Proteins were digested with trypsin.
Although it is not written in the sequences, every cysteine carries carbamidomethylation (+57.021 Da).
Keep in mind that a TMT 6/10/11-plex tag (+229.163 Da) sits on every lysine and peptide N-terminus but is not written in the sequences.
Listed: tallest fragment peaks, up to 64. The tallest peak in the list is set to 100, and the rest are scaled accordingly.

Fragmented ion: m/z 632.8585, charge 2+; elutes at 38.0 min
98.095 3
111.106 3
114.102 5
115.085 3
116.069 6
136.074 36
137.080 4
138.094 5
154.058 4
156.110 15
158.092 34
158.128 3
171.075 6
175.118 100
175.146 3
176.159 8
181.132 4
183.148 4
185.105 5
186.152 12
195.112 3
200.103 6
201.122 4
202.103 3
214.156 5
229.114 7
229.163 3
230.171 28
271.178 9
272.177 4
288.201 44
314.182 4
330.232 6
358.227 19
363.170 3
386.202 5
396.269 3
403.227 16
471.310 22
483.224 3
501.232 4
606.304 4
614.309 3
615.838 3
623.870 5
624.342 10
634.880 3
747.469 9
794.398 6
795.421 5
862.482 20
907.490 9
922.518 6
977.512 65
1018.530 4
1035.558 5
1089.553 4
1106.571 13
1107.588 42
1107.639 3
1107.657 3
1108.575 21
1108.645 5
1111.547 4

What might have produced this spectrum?
1. QIYIDDLR (confidence 99%)

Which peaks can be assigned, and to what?
Y immonium at 136.074; y1-NH3 at 158.092; y1 at 175.118; cleaved tag at 230.171; y2-NH3 at 271.178; y2 at 288.201; a1 at 330.232; b1 at 358.227; y3-NH3 at 386.202; y3 at 403.227; b2 at 471.310; y4-NH3 at 501.232; y5-NH3 at 614.309; p-NH3²⁺ at 624.342; y6 at 794.398; b5 at 862.482; y7 at 907.490; b6 at 977.512

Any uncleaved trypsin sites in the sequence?
No missed cleavages.

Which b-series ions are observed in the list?
b1, b2, b5 and b6.

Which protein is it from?
argininosuccinate synthase (HaLaN_03290, A0A699YGJ4, Haematococcus lacustris), residues 95 to 102 (other genes whose proteins hold it: 2).

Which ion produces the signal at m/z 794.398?
m/z 794.398 is y6: the last 6 residues (YIDDLR), charge 1+.